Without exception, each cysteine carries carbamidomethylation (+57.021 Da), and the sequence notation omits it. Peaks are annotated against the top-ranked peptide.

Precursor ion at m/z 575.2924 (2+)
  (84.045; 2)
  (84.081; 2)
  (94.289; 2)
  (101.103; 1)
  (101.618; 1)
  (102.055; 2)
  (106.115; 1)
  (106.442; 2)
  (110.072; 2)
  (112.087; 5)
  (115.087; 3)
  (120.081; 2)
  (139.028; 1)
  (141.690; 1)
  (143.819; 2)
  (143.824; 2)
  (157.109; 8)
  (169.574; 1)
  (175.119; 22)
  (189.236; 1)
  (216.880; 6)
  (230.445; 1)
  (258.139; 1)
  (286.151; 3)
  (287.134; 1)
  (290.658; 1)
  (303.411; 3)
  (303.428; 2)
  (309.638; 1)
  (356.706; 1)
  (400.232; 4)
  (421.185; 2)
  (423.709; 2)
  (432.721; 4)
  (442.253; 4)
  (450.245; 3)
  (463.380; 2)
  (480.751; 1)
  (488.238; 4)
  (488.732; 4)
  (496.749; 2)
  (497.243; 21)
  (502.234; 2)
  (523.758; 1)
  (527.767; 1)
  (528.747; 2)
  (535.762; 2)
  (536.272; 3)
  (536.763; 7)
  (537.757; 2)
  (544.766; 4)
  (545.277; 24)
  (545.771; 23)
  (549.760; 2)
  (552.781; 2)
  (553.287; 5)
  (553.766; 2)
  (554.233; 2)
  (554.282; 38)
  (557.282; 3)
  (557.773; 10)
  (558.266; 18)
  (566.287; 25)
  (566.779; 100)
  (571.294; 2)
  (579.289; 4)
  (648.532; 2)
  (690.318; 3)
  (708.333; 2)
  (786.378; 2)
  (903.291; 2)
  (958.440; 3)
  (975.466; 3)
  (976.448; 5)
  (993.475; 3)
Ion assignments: imm(E-H2O) at 84.045, imm(E) at 102.055, imm(R-NH3) at 112.087, imm(F) at 120.081, y1-H2O at 157.109, y1 at 175.119, b2 at 286.151, y6^2 at 432.721, b3 at 442.253, y3 at 450.245, b7^2 at 488.238, y7-NH3^2 at 488.732, y7^2 at 497.243, b4-H2O at 553.287, prec-H2O^2 at 566.287, prec-NH3^2 at 566.779, b4 at 571.294, y4 at 579.289, y5-H2O at 690.318, y5 at 708.333, b7-NH3 at 958.440, b7 at 975.466, y7-NH3 at 976.448, y7 at 993.475
First choice: REREEQFR (prob. 0.99)
Calculated mass: 1148.5687 Da
Mass error: +1.4 ppm
Matched intensity: 53%
Protein match: Putative Outer membrane chaperone Skp (NITINOP_3136, A0A0S4KUM4)
Position in protein: 102-109
Order not shown by the fragments: Q6-F7

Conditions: The biological source of the sample is Candidatus Nitrospira inopinata. Cells lysed in urea/thiourea, reduced with DTT, alkylated with iodoacetamide, trypsin digested, desalted on C18 ZipTips; nanoLC-MS on Q Exactive HF, Orbitrap MS 350-1550 m/z at 120,000 resolution. The proteins had been digested by trypsin. The mass spectrometer used was Q Exactive HF, with HCD as the fragmentation method.